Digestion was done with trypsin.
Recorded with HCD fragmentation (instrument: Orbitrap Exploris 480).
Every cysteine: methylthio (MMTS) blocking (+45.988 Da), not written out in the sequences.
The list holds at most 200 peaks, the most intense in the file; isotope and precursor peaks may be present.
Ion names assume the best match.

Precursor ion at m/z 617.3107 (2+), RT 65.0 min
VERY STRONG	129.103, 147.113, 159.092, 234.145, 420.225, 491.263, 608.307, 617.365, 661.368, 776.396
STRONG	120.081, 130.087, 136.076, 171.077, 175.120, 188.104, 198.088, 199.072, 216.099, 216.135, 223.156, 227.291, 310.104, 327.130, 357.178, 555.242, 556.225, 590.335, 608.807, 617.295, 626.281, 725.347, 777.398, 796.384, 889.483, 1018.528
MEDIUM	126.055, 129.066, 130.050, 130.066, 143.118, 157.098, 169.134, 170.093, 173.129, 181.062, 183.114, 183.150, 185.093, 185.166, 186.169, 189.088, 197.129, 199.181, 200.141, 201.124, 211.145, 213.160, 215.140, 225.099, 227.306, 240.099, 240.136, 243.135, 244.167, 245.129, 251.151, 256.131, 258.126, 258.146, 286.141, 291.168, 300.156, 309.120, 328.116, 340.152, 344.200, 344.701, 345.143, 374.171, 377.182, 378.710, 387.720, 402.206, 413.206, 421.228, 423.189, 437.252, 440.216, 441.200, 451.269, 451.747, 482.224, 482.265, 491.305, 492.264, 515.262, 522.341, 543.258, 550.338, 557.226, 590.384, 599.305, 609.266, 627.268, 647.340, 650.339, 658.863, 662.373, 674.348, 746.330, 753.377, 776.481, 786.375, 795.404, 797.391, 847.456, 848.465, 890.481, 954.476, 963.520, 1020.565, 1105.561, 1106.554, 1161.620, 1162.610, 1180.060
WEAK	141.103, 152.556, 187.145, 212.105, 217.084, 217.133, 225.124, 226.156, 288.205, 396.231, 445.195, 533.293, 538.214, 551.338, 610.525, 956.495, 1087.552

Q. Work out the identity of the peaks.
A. 129.10 y1-H2O+, 130.09 y1-NH3+, 147.11 y1+, 159.09 imm. W, 188.10 a2+, 189.09 SE-CO internal, 198.09 b2-H2O+, 199.07 b2-NH3+, 215.14 EI-CO internal, 216.10 b2+, 216.14 y2-H2O+, 217.08 SE internal, 225.12 EI-H2O internal, 234.15 y2+, 243.14 EI internal, 258.13 AW internal, 286.14 DAV internal, 300.16 IDA internal, 327.13 b3-H2O+, 328.12 b3-NH3+, 345.14 b3+, 357.18 DAVA internal, 420.23 y3+, 421.23 y3+ isotope, 440.22 b4-H2O+, 441.20 b4-NH3+, 445.20 SEID internal, 491.26 y4+, 492.26 y4+ isotope, 555.24 b5-H2O+, 556.23 b5-NH3+, 557.23 b5-NH3+ isotope, 590.34 y5+, 608.31 prec-H2O++, 608.81 prec-H2O++ isotope, 626.28 b6-H2O+, 627.27 b6-NH3+, 661.37 y6+, 662.37 y6+ isotope, 725.35 b7-H2O+, 776.40 y7+, 777.40 y7+ isotope, 796.38 b8-H2O+, 797.39 b8-H2O+ isotope, 889.48 y8+, 890.48 y8+ isotope, 1018.53 y9+, 1087.55 y10-H2O+, 1105.56 y10+

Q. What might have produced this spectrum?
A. QSEIDAVAWSK
Match probability: 99%

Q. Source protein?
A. Phragmoplastin DRP1A (DRP1A, P42697), residues 600 to 610 (other genes whose proteins hold it: 1).